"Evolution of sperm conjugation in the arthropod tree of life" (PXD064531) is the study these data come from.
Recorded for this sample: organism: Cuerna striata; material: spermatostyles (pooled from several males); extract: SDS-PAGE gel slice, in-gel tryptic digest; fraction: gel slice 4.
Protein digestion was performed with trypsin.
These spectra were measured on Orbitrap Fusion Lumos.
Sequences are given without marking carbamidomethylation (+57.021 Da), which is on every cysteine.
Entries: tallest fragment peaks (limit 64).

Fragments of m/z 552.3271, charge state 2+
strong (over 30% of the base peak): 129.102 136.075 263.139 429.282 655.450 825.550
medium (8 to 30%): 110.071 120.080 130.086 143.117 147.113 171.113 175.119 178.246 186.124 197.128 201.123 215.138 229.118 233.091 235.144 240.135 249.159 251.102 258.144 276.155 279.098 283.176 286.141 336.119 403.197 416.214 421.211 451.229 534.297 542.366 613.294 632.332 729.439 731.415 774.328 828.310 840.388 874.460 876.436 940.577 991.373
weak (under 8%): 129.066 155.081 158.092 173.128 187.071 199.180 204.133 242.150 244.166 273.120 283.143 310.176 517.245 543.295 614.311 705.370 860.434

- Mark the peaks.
  147.113 [y1 +K] | 429.282 [y4 +PGK] | 542.366 [y5 +L] | 655.450 [y6 +I] | 825.550 [y8 +GI] | 940.577 [y9 +D] | 279.098 [b2 +YD] | 336.119 [b3 +G] | 129.102 [y1-H2O] | 130.086 [y1-NH3] | 251.102 [a2] | 283.176 [int PGK] | 286.141 [int DGI] | 136.075 [imm Y]

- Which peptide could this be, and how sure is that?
  YDGIILPGKK
Confidence in the match: firm

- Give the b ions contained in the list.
  b2 and b3.

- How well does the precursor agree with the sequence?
  The calculated m/z is 552.3266, so the error is +0.9 ppm.

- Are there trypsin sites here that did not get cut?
  1 skipped, after K9.